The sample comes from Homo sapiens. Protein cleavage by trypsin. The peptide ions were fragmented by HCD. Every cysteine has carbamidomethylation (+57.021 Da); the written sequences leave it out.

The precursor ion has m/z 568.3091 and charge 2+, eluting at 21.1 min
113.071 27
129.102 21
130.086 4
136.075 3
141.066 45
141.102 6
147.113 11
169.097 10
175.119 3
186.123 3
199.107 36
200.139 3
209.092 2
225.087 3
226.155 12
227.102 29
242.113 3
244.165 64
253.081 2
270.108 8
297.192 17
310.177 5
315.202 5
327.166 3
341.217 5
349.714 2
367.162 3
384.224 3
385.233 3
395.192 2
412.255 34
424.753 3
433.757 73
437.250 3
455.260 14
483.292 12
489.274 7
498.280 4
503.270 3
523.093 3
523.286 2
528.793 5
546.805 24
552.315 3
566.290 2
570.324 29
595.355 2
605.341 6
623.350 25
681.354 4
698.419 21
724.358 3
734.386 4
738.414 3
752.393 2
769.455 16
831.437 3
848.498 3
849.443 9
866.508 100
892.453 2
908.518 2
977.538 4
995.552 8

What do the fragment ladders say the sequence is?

The precursor has m/z 568.3091 and charge 2+, which gives a neutral mass of 1134.604 Da.

y series, read from the C-terminus, starting from water plus a proton (19.018):
y1 147.113: +128.095 = K
y2 244.165: +97.052 = P
y3 315.202: +71.037 = A
y4 412.255: +97.053 = P
y5 483.292: +71.037 = A
y6 570.324: +87.032 = S
y7 698.419: +128.095 = K
y8 769.455: +71.036 = A
y9 866.508: +97.053 = P
y10 995.552: +129.044 = E
The gap from the last y ion to the whole peptide (MH+) is 140.06, which corresponds to P with the terminal +43.01

b-ion series, N-terminus onward, starting at 1.007 (a proton):
b1 141.066: +140.059 = P with the terminal +43.01
b2 270.108: +129.042 = E
b3 367.162: +97.054 = P
b5 566.290: +199.128 = perhaps A + K (order unknown)
b7 724.358: +158.068 = perhaps A + S, or G + T (order unknown)
b9 892.453: +168.095 = perhaps A + P (order unknown)
Difference between MH+ less water and the last b ion: 225.15 = perhaps K + P (order unknown)

The match is [Carbamyl]-PEPAKSAPAPK (calculated mass 1134.603 Da).

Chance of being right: 99%
Assigned peaks: 147.113 y(1) +K; 244.165 y(2) +P; 315.202 y(3) +A; 412.255 y(4) +P; 483.292 y(5) +A; 570.324 y(6) +S; 698.419 y(7) +K; 349.714 y(7)^2; 769.455 y(8) +A; 385.233 y(8)^2; 866.508 y(9) +P; 433.757 y(9)^2; 995.552 y(10) +E; 498.280 y(10)^2; 141.066 b(1) +[Carbamyl]-P; 270.108 b(2) +E; 367.162 b(3) +P; 566.290 b(5) +AK; 327.166 b(6)^2 +S; 724.358 b(7) +A; 892.453 b(9) +PA; 129.102 y(1)-H2O; 130.086 y(1)-NH3; 226.155 y(2)-H2O; 297.192 y(3)-H2O; 552.315 y(6)-H2O; 848.498 y(9)-H2O; 424.753 y(9)-H2O^2; 977.538 y(10)-H2O; 489.274 y(10)-H2O^2; 113.071 a(1); 242.113 a(2); 141.102 PA-CO internal; 169.097 PA internal; 199.107 EP-CO internal; 200.139 AK internal; 209.092 EP-H2O internal; 227.102 EP internal; 384.224 PAKS internal; 455.260 PAKSA internal